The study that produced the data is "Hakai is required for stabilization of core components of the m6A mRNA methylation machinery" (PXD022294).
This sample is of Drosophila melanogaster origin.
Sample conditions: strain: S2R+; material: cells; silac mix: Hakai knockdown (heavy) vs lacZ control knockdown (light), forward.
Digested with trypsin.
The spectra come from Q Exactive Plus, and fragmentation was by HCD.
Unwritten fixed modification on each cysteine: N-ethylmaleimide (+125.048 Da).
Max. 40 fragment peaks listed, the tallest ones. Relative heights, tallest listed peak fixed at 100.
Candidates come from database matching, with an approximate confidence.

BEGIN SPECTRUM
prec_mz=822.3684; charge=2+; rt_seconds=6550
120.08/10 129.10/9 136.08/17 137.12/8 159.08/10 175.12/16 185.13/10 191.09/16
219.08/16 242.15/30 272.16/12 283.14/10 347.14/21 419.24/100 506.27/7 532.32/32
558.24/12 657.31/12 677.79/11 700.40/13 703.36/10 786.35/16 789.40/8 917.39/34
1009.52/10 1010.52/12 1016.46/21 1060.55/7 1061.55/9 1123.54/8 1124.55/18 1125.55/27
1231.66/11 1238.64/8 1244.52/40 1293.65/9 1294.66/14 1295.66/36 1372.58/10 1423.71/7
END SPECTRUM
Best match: SALQCVMEVDEER(+10), probability 0.99
Chemical formula: C60[13C]6H108N14[15N]4O26S2
Monoisotopic mass: 1642.7206 Da
Explained intensity: 27%
Source protein: ATP-binding cassette sub-family F member 2 (Dmel\CG9281, Q9VXR5)
Taxon: Drosophila melanogaster
Residues the ladder does not order: S1-A2, D10-E12
Fragment matches: b2 at 159.08, y1 at 185.13, b3 at 272.16, y4 at 558.24, y5 at 657.31, y10-H2O²⁺ at 677.79, y6 at 786.35, y7 at 917.39, y8 at 1016.46, y9 at 1244.52, y10 at 1372.58